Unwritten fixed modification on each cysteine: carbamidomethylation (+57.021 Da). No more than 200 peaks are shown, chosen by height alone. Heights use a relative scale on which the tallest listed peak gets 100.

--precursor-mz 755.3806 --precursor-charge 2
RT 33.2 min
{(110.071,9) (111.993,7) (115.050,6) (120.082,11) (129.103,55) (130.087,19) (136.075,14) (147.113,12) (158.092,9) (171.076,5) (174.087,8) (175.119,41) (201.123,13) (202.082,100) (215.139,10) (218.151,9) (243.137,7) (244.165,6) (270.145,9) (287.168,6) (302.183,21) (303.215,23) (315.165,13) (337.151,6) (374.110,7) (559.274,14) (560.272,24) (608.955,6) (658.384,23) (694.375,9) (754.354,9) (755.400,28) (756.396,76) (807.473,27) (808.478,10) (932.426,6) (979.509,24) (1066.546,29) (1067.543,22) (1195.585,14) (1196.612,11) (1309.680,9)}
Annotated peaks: 147.113 [y1] | 303.215 [y2] | 694.375 [y5] | 807.473 [y6] | 979.509 [y8] | 1066.546 [y9] | 1195.585 [y10] | 202.082 [b2] | 315.165 [b3] | 129.103 [y1-18] | 130.087 [y1-17] | 174.087 [a2] | 287.168 [a3] | 136.075 [imm. Y] | 808.478 [y6+i] | 1067.543 [y9+i]
Leading candidate: SNLESGDLYLDRK 99%
Modified residues: none | Elemental formula: C64H104N18O24 | Intensity explained: 50% | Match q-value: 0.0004 | Protein: Uncharacterized protein (PTTT1_LOCUS47793, A0A8J9SHY6) | Organism: Phaeodactylum tricornutum | Measured neutral mass: 1508.747 Da | Stretches of unproven order: S1-N2, G6-D7, Y9-D11

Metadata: The sample comes from Phaeodactylum tricornutum. Sample conditions: strain: Pt1 CCMP2561; material: cells; time: 7 days. Digest: trypsin. Tandem mass spectra were obtained on Q Exactive HF by means of HCD fragmentation.